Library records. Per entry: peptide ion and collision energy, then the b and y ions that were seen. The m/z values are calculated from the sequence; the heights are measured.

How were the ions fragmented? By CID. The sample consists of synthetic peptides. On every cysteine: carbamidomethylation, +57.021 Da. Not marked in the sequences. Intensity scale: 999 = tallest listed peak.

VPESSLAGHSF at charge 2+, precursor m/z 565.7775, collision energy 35
BEGIN PEAKS
197.128 <30> "b2"
253.118 <40> "y2"
326.171 <40> "b3"
390.177 <60> "y3"
413.203 <20> "b4"
439.722 <110> "b9²⁺"
447.199 <80> "y4"
483.238 <250> "b10²⁺"
500.235 <40> "b5"
516.243 <999> "y10²⁺"
518.236 <120> "y5"
613.319 <50> "b6"
631.320 <50> "y6"
684.356 <40> "b7"
718.352 <60> "y7"
741.378 <20> "b8"
805.384 <140> "y8"
878.437 <60> "b9"
934.427 <120> "y9"
1031.479 <40> "y10"
END PEAKS

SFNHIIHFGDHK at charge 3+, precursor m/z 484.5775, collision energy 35
BEGIN PEAKS
147.113 <20> "y1"
235.108 <50> "b2"
284.172 <270> "y2"
302.148 <10> "y5²⁺"
370.677 <30> "y6²⁺"
399.199 <20> "y3"
425.222 <320> "b7²⁺"
427.219 <20> "y7²⁺"
456.220 <130> "y4"
498.756 <90> "b8²⁺"
527.267 <20> "b9²⁺"
552.291 <50> "y9²⁺"
584.780 <999> "b10²⁺"
599.294 <60> "b5"
603.289 <110> "y5"
609.312 <240> "y10²⁺"
653.310 <280> "b11²⁺"
682.847 <20> "y11²⁺"
712.378 <90> "b6"
740.347 <20> "y6"
849.437 <30> "b7"
1168.553 <20> "b10"
END PEAKS

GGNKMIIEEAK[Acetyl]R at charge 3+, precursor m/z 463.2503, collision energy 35
BEGIN PEAKS
175.119 <180> "y1"
208.634 <60> "y3²⁺"
229.093 <30> "b3"
244.618 <40> "b5²⁺"
273.156 <80> "y4²⁺"
301.160 <50> "b6²⁺"
337.677 <450> "y5²⁺"
345.224 <400> "y2"
357.188 <60> "b4"
357.702 <579> "b7²⁺"
394.219 <549> "y6²⁺"
416.262 <709> "y3"
422.223 <490> "b8²⁺"
450.761 <260> "y7²⁺"
486.745 <519> "b9²⁺"
488.229 <60> "b5"
516.281 <70> "y8²⁺"
522.263 <330> "b10²⁺"
545.304 <999> "y4"
580.329 <130> "y9²⁺"
601.313 <889> "b6"
607.316 <220> "b11²⁺"
637.350 <170> "y10²⁺"
674.347 <959> "y5"
714.397 <609> "b7"
787.431 <70> "y6"
843.439 <150> "b8"
972.482 <10> "b9"
END PEAKS

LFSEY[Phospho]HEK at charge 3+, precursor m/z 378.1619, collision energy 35
BEGIN PEAKS
261.160 <130> "b2"
328.626 <60> "y4²⁺"
436.663 <999> "y6²⁺"
493.686 <20> "b7²⁺"
510.197 <559> "y7²⁺"
656.244 <30> "y4"
785.287 <10> "y5"
END PEAKS

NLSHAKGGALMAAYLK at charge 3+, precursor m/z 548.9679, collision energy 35
BEGIN PEAKS
228.134 <80> "b2"
260.197 <20> "y2"
315.166 <20> "b3"
348.691 <30> "y6²⁺"
405.233 <20> "y7²⁺"
418.722 <20> "b9²⁺"
423.260 <30> "y3"
452.225 <30> "b4"
475.264 <120> "b10²⁺"
494.297 <80> "y4"
497.773 <10> "y10²⁺"
523.262 <70> "b5"
540.785 <90> "b11²⁺"
561.821 <10> "y11²⁺"
565.334 <150> "y5"
576.303 <30> "b12²⁺"
597.339 <100> "y12²⁺"
611.822 <30> "b13²⁺"
651.357 <20> "b6"
665.869 <240> "y13²⁺"
693.353 <80> "b14²⁺"
696.375 <180> "y6"
708.379 <10> "b7"
709.385 <999> "y14²⁺"
749.895 <30> "b15²⁺"
765.400 <20> "b8"
809.459 <40> "y7"
836.437 <30> "b9"
949.521 <20> "b10"
994.539 <30> "y10"
END PEAKS

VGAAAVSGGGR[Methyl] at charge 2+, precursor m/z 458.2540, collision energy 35
BEGIN PEAKS
157.097 <40> "b2"
228.134 <90> "b3"
246.156 <20> "y2"
299.171 <140> "b4"
303.178 <70> "y3"
360.199 <569> "y4"
370.208 <470> "b5"
380.209 <70> "y9²⁺"
408.720 <20> "y10²⁺"
447.231 <999> "y5"
469.277 <330> "b6"
546.299 <679> "y6"
556.309 <170> "b7"
613.330 <40> "b8"
617.337 <410> "y7"
670.352 <10> "b9"
688.374 <130> "y8"
727.373 <10> "b10"
759.411 <30> "y9"
816.432 <30> "y10"
END PEAKS

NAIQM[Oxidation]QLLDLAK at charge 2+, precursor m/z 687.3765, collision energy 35
BEGIN PEAKS
218.150 <50> "y2"
299.171 <290> "b3"
331.234 <120> "y3"
427.230 <40> "b4"
446.261 <450> "y4"
474.265 <20> "y8²⁺"
538.294 <270> "y9²⁺"
559.345 <220> "y5"
574.265 <80> "b5"
594.836 <999> "y10²⁺"
630.355 <180> "y11²⁺"
672.429 <120> "y6"
702.324 <40> "b6"
800.488 <220> "y7"
815.408 <120> "b7"
928.492 <170> "b8"
947.523 <440> "y8"
1043.519 <150> "b9"
1075.582 <869> "y9"
1156.603 <100> "b10"
1188.666 <150> "y10"
1227.640 <180> "b11"
END PEAKS

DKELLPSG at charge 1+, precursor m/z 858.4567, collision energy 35
BEGIN PEAKS
260.124 <10> "y3"
373.208 <50> "y4"
486.292 <70> "y5"
599.340 <999> "b5"
696.393 <30> "b6"
743.430 <20> "y7"
783.425 <30> "b7"
END PEAKS

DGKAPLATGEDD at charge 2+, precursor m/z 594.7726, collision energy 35
BEGIN PEAKS
249.072 <300> "y2"
301.151 <150> "b3"
372.188 <430> "b4"
378.114 <40> "y3"
435.136 <380> "y4"
469.241 <40> "b5"
470.740 <90> "b10²⁺"
508.748 <70> "y10²⁺"
528.254 <569> "b11²⁺"
536.183 <969> "y5"
537.259 <260> "y11²⁺"
582.325 <539> "b6"
607.221 <430> "y6"
653.362 <999> "b7"
720.305 <50> "y7"
754.409 <689> "b8"
811.431 <90> "b9"
817.357 <629> "y8"
888.395 <420> "y9"
940.473 <370> "b10"
1016.490 <20> "y10"
1055.500 <30> "b11"
END PEAKS

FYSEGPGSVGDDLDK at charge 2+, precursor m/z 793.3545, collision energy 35
BEGIN PEAKS
262.140 <40> "y2"
311.139 <180> "b2"
375.224 <50> "y3"
381.187 <10> "y7²⁺"
398.171 <100> "b3"
490.251 <150> "y4"
501.741 <90> "y10²⁺"
527.214 <110> "b4"
530.251 <180> "y11²⁺"
584.235 <90> "b5"
594.773 <40> "y12²⁺"
605.278 <70> "y5"
638.289 <649> "y13²⁺"
662.299 <669> "y6"
681.288 <20> "b6"
719.820 <150> "y14²⁺"
738.309 <40> "b7"
761.368 <360> "y7"
825.341 <70> "b8"
848.400 <160> "y8"
905.421 <80> "y9"
924.410 <150> "b9"
981.431 <20> "b10"
1002.474 <959> "y10"
1059.495 <999> "y11"
1096.458 <110> "b11"
1188.538 <270> "y12"
1211.485 <70> "b12"
1275.570 <659> "y13"
1324.569 <40> "b13"
1439.596 <70> "b14"
END PEAKS

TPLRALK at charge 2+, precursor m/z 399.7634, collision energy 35
BEGIN PEAKS
147.113 <160> "y1"
199.108 <70> "b2"
260.197 <40> "y2"
270.169 <20> "b5²⁺"
300.713 <70> "y5²⁺"
312.192 <130> "b3"
326.711 <70> "b6²⁺"
331.234 <40> "y3"
349.240 <999> "y6²⁺"
468.293 <50> "b4"
487.335 <80> "y4"
539.330 <60> "b5"
600.419 <220> "y5"
652.414 <619> "b6"
697.472 <70> "y6"
END PEAKS

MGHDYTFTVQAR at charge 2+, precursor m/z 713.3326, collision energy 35
BEGIN PEAKS
246.156 <10> "y2"
326.128 <50> "b3"
374.215 <50> "y3"
441.155 <110> "b4"
473.283 <60> "y4"
574.331 <120> "y5"
604.218 <150> "b5"
619.302 <999> "y10²⁺"
626.277 <10> "b11²⁺"
647.812 <120> "y11²⁺"
705.266 <110> "b6"
721.399 <160> "y6"
822.447 <290> "y7"
852.334 <60> "b7"
953.382 <40> "b8"
985.510 <310> "y8"
1052.451 <40> "b9"
1100.537 <290> "y9"
1180.509 <30> "b10"
1251.546 <20> "b11"
END PEAKS

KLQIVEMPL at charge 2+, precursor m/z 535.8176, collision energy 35
BEGIN PEAKS
229.155 <659> "y2"
242.186 <20> "b2"
360.195 <270> "y3"
370.245 <40> "b3"
421.744 <40> "b7²⁺"
470.270 <310> "b8²⁺"
483.329 <140> "b4"
489.238 <210> "y4"
582.397 <350> "b5"
588.306 <100> "y5"
701.390 <50> "y6"
711.440 <270> "b6"
829.449 <20> "y7"
842.480 <999> "b7"
939.533 <20> "b8"
END PEAKS

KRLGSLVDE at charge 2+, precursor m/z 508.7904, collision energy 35
BEGIN PEAKS
148.060 <10> "y1"
228.158 <20> "b4²⁺"
263.087 <200> "y2"
285.203 <30> "b2"
328.216 <20> "b6²⁺"
362.156 <30> "y3"
377.750 <120> "b7²⁺"
398.287 <30> "b3"
435.264 <999> "b8²⁺"
444.743 <100> "y8²⁺"
455.309 <20> "b4"
655.425 <90> "b6"
732.377 <20> "y7"
754.493 <330> "b7"
869.520 <50> "b8"
888.479 <30> "y8"
END PEAKS